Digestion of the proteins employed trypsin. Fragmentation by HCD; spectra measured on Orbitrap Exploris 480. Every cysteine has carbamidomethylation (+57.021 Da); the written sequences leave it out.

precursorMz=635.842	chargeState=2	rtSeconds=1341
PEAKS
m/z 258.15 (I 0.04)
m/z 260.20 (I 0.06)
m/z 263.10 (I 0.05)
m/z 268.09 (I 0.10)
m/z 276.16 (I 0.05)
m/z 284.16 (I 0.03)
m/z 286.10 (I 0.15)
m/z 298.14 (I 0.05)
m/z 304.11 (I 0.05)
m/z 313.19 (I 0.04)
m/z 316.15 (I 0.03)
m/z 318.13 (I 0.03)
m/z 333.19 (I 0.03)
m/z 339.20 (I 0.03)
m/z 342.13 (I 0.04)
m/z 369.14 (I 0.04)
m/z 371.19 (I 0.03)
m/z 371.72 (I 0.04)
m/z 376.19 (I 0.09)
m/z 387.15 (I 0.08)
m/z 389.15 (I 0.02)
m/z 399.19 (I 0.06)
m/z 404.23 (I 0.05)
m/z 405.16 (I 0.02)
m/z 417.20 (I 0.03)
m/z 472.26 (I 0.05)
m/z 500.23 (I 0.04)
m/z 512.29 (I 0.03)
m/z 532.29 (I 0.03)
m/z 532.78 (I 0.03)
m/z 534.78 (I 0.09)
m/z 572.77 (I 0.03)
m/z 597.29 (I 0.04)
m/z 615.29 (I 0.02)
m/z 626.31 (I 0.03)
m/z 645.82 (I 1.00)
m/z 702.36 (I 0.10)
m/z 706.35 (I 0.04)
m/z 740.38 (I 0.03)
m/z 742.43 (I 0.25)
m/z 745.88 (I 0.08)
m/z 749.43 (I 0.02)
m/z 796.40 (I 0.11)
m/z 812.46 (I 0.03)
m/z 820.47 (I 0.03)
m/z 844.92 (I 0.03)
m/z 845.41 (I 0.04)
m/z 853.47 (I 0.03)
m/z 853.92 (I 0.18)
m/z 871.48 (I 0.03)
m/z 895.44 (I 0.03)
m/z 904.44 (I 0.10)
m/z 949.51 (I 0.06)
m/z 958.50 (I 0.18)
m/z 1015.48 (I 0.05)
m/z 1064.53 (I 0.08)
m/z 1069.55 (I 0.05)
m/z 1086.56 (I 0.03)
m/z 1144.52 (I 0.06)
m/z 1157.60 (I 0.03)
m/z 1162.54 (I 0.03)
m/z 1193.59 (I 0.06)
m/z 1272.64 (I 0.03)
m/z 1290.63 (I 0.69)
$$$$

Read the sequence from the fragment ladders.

The precursor sits at m/z 635.842 with charge 2+, so the neutral mass is 1269.669 Da.

y series, C-terminal end first, starting from the mass of water plus a proton (19.018):
y2 333.19: +314.17 = a gap that fits K + W (order open)
y3 404.23: +71.04 = A
y4 532.29: +128.06 = Q
y6 742.43: +210.14 = a gap that fits L/I + P (order open)
y7 871.48: +129.05 = E
y8 958.50: +87.02 = S
y9 1086.56: +128.06 = Q
y10 1157.60: +71.04 = A
Final y -> MH+: 113.08 = L/I

The b ladder begins at 1.007 (a proton) and is read from the N-terminus:
b 313.19: +312.18 = maybe R + R
b 626.31: +313.12 = a gap, not read here

b 626.31 plus y 742.43 differs from the neutral mass plus two protons by 97.06 = P
b 626.31 plus y 532.29 differs from the neutral mass plus two protons by 113.08 = L/I

Together the steps give LAQSEPLQA[314.17 Da], with each open stretch written as its mass. L = Leu or Ile.

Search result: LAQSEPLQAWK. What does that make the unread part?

The gap of 314.17 is WK, calculated 314.174.
Total: 1269.672 Da calculated, 1269.669 Da from the precursor.

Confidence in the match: 99%
Explained peaks: b3 313.19, y2 333.19, y6(2+) 371.72, y3 404.23, y4 532.29, y9-H2O(2+) 534.78, b6 626.31, y6 742.43, y7-H2O 853.47, y7 871.48, y8 958.50, y9-NH3 1069.55, y9 1086.56, y10 1157.60
Another precursor seems to contribute: VTDTSIPEDEAFRAVEK [z=3] - y2 276.16, b3 316.15, b4 417.20, y6 749.43, y7 820.47, y8 949.51, y9 1064.53, y11 1290.63